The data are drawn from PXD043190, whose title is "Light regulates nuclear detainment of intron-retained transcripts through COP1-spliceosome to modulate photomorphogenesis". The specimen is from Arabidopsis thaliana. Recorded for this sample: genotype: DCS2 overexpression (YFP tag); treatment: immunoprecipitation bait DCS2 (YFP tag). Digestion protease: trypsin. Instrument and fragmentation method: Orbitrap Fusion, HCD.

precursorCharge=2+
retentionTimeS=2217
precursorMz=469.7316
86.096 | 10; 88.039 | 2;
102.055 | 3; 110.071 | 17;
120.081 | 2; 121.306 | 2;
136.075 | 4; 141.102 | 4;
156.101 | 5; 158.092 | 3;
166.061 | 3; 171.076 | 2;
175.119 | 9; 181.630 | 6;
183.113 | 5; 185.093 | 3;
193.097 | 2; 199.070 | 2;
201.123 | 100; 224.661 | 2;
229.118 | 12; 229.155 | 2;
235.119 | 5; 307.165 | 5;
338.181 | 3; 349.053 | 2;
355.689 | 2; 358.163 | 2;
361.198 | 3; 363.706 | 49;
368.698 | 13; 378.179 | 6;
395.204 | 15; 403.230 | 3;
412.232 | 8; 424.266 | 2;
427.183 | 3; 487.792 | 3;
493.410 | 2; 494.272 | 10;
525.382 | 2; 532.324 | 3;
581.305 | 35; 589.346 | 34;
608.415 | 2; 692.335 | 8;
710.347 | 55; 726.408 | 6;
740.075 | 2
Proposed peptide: DIESVGYR
Confidence in the match: very strong
Modifications: none
Formula: C40H63N11O15
Monoisotopic mass: 937.4505 Da
Cleavages seen: 6 of 7
Observed mass: 937.449 Da
Termini: one end was not made by the enzyme
Order taken from the database: D1-I2
Peak assignments:
175.119	y1 +R
338.181	y2 +Y
395.204	y3 +G
494.272	y4 +V
581.305	y5 +S
710.347	y6 +E
229.118	b2 +DI
358.163	b3 +E
158.092	y1-NH3
378.179	y3-NH3
692.335	y6-H2O
427.183	b4-H2O
88.039	a1
201.123	a2
86.096	Imm-L/I
102.055	Imm-E
136.075	Imm-Y